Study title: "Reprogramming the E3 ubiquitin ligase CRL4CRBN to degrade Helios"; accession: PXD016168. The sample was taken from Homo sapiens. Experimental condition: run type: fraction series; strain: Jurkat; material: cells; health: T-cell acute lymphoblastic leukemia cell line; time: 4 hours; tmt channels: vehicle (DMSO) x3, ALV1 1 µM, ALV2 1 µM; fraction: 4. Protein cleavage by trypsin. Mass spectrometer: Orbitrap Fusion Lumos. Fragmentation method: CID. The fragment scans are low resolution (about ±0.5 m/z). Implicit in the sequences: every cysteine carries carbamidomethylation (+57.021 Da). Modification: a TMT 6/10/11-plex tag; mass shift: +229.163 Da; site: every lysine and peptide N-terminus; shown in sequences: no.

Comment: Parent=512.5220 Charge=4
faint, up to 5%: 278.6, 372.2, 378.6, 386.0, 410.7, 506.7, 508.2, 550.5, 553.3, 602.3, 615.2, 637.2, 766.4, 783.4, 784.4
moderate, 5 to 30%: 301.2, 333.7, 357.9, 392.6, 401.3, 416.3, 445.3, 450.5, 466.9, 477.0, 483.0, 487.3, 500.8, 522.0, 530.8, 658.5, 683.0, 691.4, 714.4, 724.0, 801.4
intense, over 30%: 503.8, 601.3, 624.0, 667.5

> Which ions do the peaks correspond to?
y10^2+ (667.5); y9^2+ (624.0); b3 (601.3); y10^3+ (445.3); y7^2+ (466.9); y3 (416.3); y8-H2O^2+ (522.0); b4^2+ (357.9); b4 (714.4); y11^2+ (724.0); y5^2+ (333.7); y11^3+ (483.0); b9^2+ (691.4); y10-H2O^2+ (658.5); b2 (487.3); y8^2+ (530.8); b5 (801.4); b3 isotope (602.3); b5-H2O (783.4); y4 (553.3)

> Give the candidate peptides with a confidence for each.
QENLSWQHELHQLR, probability 0.99

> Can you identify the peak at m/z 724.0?
Peak m/z 724.0 -> y11^2+: the last 11 residues (LSWQHELHQLR), charge 2+.

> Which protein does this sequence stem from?
Golgin subfamily B member 1 (GOLGB1, Q14789), residues 2940 to 2953.

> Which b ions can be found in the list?
b2, b3, b4, b5 and b9.

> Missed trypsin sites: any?
Zero missed sites.